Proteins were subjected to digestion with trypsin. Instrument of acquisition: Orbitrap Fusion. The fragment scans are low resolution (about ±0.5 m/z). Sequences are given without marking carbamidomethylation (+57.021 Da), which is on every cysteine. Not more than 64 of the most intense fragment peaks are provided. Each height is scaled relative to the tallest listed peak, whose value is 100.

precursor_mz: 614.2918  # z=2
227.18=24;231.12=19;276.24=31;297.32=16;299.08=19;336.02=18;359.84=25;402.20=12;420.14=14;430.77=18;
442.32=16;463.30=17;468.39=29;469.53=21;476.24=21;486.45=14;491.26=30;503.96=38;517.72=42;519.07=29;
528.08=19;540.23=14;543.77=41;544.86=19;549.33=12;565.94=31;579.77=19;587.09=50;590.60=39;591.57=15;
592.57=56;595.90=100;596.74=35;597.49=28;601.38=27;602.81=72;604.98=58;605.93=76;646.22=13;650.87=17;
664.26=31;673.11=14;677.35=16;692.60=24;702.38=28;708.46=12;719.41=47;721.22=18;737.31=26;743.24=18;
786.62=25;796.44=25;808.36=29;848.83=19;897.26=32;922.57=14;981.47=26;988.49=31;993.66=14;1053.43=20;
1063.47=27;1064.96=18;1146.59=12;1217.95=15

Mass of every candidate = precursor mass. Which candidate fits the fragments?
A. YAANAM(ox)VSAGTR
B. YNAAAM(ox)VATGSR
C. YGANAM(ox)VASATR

Which one? A, YAANAM(ox)VSAGTR. Matches among the b and y ions: 10 for A, 8 for B and 5 for C.

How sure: very high
Interpreted peaks: 276.24 (y2); 402.20 (b4-18); 420.14 (b4); 463.30 (a5); 491.26 (y5 or b5); 604.98 (precursor-18^2); 737.31 (y7 or b7); 796.44 (a8); 808.36 (y8); 922.57 (y9); 1053.43 (b11)